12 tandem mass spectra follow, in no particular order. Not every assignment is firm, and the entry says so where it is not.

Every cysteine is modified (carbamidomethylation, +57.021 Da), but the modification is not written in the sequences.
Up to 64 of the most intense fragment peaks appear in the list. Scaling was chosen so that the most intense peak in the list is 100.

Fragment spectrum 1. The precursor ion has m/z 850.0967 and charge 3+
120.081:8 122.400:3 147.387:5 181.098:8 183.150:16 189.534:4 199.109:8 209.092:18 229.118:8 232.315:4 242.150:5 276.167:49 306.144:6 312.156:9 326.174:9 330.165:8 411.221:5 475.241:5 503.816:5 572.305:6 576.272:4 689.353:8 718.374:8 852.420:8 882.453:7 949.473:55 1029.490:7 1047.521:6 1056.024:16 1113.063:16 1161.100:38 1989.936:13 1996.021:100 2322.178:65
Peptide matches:
- EPPLN[Deamidated]GYLLDRDTLPYLANDTR selected as M+1 (fairly high)
Modifications: deamidation on N5
Fragment assignments: 276.17 [y2], 576.27 [y5], 689.35 [y6], 852.42 [y7], 949.47 [y8], 475.24 [y8++], 1996.02 [y17], 1056.02 [y18++], 1161.10 [y20++], 1047.52 [y18-NH3++], 209.09 [b2-H2O], 306.14 [b3-H2O], 199.11 [a2], 229.12 [int(LN[Deamidated])], 312.16 [int(DTL-H2O)], 326.17 [int(PLN[Deamidated])], 330.17 [int(DTL)]

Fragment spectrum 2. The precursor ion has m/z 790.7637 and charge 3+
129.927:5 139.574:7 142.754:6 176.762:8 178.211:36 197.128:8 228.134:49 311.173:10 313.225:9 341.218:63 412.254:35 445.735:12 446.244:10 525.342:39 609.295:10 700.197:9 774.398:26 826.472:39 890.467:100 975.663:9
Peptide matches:
- [Carbamyl]-AIIAIITNPVNSMVPIASEVM[Oxidation]K (low)
Fragment assignments: 609.30 [y5], 890.47 [y8], 445.74 [y8++], 228.13 [b2], 341.22 [b3], 412.25 [b4], 525.34 [b5], 826.47 [y8-CH4SO], 313.23 [a3], 197.13 [int(PV)], 311.17 [int(NPV)]

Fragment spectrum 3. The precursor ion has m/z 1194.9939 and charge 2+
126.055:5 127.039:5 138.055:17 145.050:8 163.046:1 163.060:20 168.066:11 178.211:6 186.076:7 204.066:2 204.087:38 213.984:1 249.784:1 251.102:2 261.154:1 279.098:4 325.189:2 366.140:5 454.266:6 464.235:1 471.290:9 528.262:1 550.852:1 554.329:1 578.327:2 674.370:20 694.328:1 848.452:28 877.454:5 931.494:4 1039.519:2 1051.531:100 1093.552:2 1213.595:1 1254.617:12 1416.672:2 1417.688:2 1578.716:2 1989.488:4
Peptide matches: unassigned

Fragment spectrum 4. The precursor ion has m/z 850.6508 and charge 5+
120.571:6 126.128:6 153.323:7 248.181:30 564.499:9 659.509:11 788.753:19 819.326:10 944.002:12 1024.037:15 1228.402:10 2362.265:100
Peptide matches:
- RRPHPHQHPHTVPLVPTTCLDNVTPPPLPPRSTDRPK selected as M+1 (low)
Fragment assignments: 944.00 [y17++], 2362.27 [b20]

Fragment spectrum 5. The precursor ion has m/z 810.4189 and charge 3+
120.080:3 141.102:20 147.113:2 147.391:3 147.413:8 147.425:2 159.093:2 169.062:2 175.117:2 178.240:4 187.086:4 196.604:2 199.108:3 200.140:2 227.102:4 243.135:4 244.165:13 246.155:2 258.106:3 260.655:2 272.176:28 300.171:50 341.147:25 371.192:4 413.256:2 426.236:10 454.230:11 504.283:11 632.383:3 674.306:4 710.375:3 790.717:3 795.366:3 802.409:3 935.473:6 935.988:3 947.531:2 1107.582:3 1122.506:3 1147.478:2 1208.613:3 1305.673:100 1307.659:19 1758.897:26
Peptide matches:
- LWIEQPENIPTCLAMKPYPK selected as M+1 (high)
Modifications: only the fixed ones
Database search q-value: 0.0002
Fragment assignments: 147.11 [y1], 244.17 [y2], 504.28 [y4], 632.38 [y5], 1208.61 [y10], 1305.67 [y11], 1758.90 [y15], 300.17 [b2], 413.26 [b3], 935.47 [y16-NH3++], 272.18 [a2], 199.11 [int(PT)], 227.10 [int(PE)], 243.14 [int(IE)], 341.15 [int(PEN)], 371.19 [int(IEQ)], 426.24 [int(NIPT)], 454.23 [int(PENI)], 674.31 [int(PTCLAM)], 159.09 [imm W]

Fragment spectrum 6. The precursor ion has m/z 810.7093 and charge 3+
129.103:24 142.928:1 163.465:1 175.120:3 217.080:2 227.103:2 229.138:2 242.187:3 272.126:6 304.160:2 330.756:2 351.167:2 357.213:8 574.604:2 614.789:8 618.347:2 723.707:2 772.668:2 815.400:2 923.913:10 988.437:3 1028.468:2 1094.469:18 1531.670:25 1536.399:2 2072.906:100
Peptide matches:
- IKDPESLDTSDEEFSFREER selected as M+1 (fairly high)
Modifications: none
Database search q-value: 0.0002
Fragment assignments: 175.12 [y1], 304.16 [y2], 614.79 [y9++], 1531.67 [y12], 923.91 [y15++], 988.44 [y16++], 2072.91 [y17], 1094.47 [y18++], 242.19 [b2], 357.21 [b3], 217.08 [int(ES)], 227.10 [int(PE)]

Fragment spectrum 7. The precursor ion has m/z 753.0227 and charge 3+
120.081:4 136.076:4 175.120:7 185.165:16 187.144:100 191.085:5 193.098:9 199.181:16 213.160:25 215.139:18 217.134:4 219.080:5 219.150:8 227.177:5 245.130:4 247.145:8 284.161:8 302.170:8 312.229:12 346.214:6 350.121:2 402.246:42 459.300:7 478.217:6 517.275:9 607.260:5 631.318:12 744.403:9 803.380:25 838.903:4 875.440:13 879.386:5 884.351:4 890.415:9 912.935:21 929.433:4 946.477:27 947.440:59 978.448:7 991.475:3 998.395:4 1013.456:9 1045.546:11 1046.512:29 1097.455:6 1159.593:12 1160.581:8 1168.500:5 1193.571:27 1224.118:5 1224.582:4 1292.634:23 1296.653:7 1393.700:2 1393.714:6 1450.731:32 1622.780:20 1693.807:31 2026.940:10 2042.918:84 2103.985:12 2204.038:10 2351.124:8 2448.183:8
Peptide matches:
- TISMMAGDGPHNVAMLNN[Deamidated]GAVR (high)
Modifications: deamidation on N18
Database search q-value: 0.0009
Fragment assignments: 175.12 [y1], 402.25 [y4], 517.28 [y5], 631.32 [y6], 744.40 [y7], 875.44 [y8], 946.48 [y9], 1045.55 [y10], 1159.59 [y11], 1296.65 [y12], 1393.70 [y13], 1450.73 [y14], 1622.78 [y16], 1693.81 [y17], 912.94 [y18++], 978.45 [y19++], 2042.92 [y20], 215.14 [b2], 302.17 [b3], 803.38 [y16-NH3++], 838.90 [y17-NH3++], 1013.46 [y20-NH3++], 284.16 [b3-H2O], 187.14 [a2], 191.09 [int(SM-CO)], 219.08 [int(SM)], 245.13 [int(ML)], 350.12 [int(SMM)]

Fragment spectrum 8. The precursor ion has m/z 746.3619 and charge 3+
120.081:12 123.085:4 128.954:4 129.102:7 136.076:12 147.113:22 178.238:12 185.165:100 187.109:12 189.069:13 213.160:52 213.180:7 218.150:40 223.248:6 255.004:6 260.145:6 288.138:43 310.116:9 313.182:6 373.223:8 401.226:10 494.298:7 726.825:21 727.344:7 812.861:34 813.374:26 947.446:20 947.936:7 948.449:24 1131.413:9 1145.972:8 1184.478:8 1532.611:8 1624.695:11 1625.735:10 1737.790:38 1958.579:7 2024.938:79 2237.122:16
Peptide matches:
- LVMGVIGDSGDTTQFAEYIAK plus a sodium ion in place of a proton (+21.982 Da), site not determined (low)
Fragment assignments: 147.11 [y1], 218.15 [y2], 494.30 [y4], 726.83 [y13++], 1624.70 [y15], 812.86 [y15++], 1737.79 [y16], 947.45 [y18++], 2024.94 [y19], 213.16 [b2], 401.23 [b4], 129.10 [y1-H2O], 185.17 [a2], 189.07 [int(MG)], 288.14 [int(VMG)], 120.08 [imm F], 136.08 [imm Y]

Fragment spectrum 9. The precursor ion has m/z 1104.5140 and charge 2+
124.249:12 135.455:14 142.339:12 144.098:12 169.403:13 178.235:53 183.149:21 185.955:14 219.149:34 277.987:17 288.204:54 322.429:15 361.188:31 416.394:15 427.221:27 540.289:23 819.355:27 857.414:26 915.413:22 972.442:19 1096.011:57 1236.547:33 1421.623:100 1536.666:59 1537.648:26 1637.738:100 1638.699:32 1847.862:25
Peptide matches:
- FVNPITN[Deamidated]GQYTDSTEHDIR (high)
Modifications: deamidation on N7
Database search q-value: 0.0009
Fragment assignments: 288.20 [y2], 540.29 [y4], 857.41 [y7], 972.44 [y8], 1236.55 [y10], 1421.62 [y12], 1536.67 [y13], 819.36 [y14++], 1847.86 [y16], 361.19 [b3], 915.41 [y16-H2O++], 219.15 [a2], 1096.01 [precursor-NH3++], 427.22 [int(PITN[Deamidated])]

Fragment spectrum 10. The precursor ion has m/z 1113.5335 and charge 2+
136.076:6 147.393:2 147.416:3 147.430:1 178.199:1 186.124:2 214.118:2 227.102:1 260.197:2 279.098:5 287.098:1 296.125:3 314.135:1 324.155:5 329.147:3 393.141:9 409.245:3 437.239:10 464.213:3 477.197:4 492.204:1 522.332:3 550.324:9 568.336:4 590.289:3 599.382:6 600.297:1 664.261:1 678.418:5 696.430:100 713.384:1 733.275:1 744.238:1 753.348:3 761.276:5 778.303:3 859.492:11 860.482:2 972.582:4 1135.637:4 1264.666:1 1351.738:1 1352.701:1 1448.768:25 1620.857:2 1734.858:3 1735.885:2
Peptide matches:
- YN[Deamidated]NVDGNPSEYLYPPEILK (fairly high)
Modifications: deamidation on N2
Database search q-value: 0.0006
Fragment assignments: 260.20 [y2], 599.38 [y5], 696.43 [y6], 859.49 [y7], 972.58 [y8], 1135.64 [y9], 1264.67 [y10], 1351.74 [y11], 1448.77 [y12], 1734.86 [y15], 279.10 [b2], 393.14 [b3], 492.20 [b4], 664.26 [b6], 778.30 [b7], 678.42 [y6-H2O], 761.28 [b7-NH3], 464.21 [a4], 186.12 [int(NV-CO)], 214.12 [int(NV)], 227.10 [int(PE)], 287.10 [int(DGN)], 296.13 [int(PSE-H2O)], 314.14 [int(PSE)], 324.16 [int(PPE)], 329.15 [int(N[Deamidated]NV)], 437.24 [int(PPEI)], 477.20 [int(PSEY)], 550.32 [int(PPEIL)], 753.35 [int(PSEYLY)], 136.08 [imm Y]

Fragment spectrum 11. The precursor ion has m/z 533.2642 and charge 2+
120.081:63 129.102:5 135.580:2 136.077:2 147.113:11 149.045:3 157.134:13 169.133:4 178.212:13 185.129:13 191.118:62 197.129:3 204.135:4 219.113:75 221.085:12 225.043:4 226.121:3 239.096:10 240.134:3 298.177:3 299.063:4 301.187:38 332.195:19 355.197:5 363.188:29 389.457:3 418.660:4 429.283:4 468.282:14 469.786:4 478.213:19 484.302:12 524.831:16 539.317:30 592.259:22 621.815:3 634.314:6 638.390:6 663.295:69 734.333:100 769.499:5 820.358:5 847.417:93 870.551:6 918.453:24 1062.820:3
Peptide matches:
- FALAANN[Deamidated]SEK (fairly high)
Modifications: deamidation on N7
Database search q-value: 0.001
Fragment assignments: 147.11 [y1], 363.19 [y3], 478.21 [y4], 592.26 [y5], 663.30 [y6], 734.33 [y7], 847.42 [y8], 918.45 [y9], 219.11 [b2], 332.20 [b3], 129.10 [y1-H2O], 191.12 [a2], 157.13 [int(AL-CO)], 185.13 [int(AL)], 120.08 [imm F]

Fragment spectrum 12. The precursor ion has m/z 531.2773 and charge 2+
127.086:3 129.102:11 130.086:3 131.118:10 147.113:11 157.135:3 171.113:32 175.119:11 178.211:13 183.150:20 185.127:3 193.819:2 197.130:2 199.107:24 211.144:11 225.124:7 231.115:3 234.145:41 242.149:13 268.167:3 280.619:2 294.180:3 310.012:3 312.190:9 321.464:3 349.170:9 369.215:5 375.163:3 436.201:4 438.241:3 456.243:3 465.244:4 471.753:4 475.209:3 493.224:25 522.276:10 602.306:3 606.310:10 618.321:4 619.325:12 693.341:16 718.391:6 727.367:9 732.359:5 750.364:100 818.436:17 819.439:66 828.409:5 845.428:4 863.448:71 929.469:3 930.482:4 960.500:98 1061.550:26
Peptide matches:
- TPLGSIGSN[Deamidated]SK (high)
Modifications: deamidation on N9
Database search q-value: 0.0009
Fragment assignments: 147.11 [y1], 234.15 [y2], 349.17 [y3], 436.20 [y4], 493.22 [y5], 606.31 [y6], 693.34 [y7], 750.36 [y8], 863.45 [y9], 960.50 [y10], 199.11 [b2], 312.19 [b3], 369.22 [b4], 456.24 [b5], 828.41 [b9], 129.10 [y1-H2O], 130.09 [y1-NH3], 475.21 [y5-H2O], 732.36 [y8-H2O], 845.43 [y9-H2O], 471.75 [y10-H2O++], 294.18 [b3-H2O], 171.11 [a2], 522.28 [precursor-H2O++], 1061.55 [precursor], 183.15 [int(PL-CO)], 211.14 [int(PL)], 268.17 [int(PLG)]

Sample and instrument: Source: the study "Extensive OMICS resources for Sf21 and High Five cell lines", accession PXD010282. The study covers Spodoptera frugiperda and Trichoplusia ni. Protease: trypsin. Fragment peaks have been charge-reduced to 1+ wherever their charge could be determined.